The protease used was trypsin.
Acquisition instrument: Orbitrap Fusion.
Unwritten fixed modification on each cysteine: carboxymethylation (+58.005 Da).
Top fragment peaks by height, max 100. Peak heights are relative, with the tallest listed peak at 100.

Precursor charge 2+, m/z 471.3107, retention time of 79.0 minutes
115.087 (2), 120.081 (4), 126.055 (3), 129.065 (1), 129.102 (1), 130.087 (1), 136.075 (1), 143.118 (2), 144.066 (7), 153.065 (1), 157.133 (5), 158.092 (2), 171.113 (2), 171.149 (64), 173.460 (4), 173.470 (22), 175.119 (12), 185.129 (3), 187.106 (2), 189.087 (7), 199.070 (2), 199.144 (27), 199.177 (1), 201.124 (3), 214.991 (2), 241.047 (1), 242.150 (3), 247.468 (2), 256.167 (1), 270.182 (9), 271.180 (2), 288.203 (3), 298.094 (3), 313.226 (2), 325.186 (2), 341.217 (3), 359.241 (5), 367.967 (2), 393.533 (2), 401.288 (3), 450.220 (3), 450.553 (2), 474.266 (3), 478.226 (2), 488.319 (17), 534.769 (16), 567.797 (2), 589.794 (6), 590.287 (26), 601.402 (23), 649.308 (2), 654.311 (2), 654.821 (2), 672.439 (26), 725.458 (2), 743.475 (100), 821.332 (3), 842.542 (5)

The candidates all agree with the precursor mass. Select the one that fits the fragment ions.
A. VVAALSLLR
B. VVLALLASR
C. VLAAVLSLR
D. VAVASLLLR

A (VVAALSLLR). The matched b and y ions number 11 for A, 4 for B, 4 for C and 9 for D.

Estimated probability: 0.99
Fragment assignments:
143.12: VA-CO internal
157.13: AL-CO internal
158.09: y1-NH3
171.11: VA internal
171.15: a2
175.12: y1
185.13: AL internal
199.14: b2
201.12: LS internal
242.15: VAA internal
256.17: AAL internal
270.18: b3
271.18: y2-NH3
288.20: y2
313.23: a4
341.22: b4
401.29: y3
488.32: y4
601.40: y5
672.44: y6
725.46: y7-H2O
743.48: y7
842.54: y8